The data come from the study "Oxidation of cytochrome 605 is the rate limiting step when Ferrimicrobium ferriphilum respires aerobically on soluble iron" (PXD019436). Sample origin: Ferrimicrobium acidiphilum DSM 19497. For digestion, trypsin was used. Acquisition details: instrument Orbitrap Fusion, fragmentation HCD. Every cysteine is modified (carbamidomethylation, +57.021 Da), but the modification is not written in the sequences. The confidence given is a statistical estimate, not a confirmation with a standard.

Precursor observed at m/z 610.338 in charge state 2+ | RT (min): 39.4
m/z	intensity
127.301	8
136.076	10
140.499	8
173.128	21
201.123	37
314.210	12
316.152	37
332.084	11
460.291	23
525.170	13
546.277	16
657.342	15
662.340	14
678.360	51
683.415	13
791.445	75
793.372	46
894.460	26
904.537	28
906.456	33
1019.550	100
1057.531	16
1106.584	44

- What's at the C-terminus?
  R = arginine.

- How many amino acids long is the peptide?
  Length: 10 residues.

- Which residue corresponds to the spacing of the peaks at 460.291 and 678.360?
  Gap 218.069: tryptophan (W) with dioxidation, residue mass 218.069.

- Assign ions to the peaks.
  460.291 y4+
678.360 y5+ +W(+31.99)
791.445 y6+ +L
904.537 y7+ +L
1019.550 y8+ +D
1106.584 y9+ +S
201.123 b2+ +LS
316.152 b3+ +D
173.128 a2+

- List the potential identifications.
  LSDLLW(+31.99)TLAR
Confidence: high, 90%

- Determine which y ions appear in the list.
  y4, y5, y6, y7, y8 and y9.

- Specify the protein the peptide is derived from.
  Corrinoid adenosyltransferase (yvqK, A0A0D8FY76), residues 157 to 166.